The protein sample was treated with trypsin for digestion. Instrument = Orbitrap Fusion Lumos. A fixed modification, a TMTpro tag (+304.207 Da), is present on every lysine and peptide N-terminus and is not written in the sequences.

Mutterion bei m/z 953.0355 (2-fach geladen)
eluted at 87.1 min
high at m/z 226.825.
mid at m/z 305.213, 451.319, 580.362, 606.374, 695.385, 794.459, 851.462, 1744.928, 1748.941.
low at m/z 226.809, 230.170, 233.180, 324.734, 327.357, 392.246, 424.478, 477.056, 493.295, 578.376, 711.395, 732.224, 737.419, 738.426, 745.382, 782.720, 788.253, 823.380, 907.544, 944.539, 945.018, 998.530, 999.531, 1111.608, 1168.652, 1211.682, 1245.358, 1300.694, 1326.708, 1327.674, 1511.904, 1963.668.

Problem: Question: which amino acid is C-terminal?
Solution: The residue is lysine (K).

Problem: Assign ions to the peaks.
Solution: 451.319 = y1; 580.362 = y2; 695.385 = y3; 794.459 = y4; 907.544 = y5; 1168.652 = y7; 392.246 = b1; 493.295 = b2; 606.374 = b3; 737.419 = b4; 851.462 = b5; 998.530 = b6; 1111.608 = b7; 305.213 = intact tag; 999.531 = b6 iso1

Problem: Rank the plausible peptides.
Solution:
1. STLMNFLVDEK - confident

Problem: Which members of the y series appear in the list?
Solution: y1, y2, y3, y4, y5 and y7.

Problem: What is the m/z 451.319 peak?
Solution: The signal at m/z 451.319 corresponds to y1, namely the last residue (K), charge 1+.

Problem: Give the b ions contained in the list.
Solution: b1, b2, b3, b4, b5, b6 and b7.

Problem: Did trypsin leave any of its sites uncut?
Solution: No.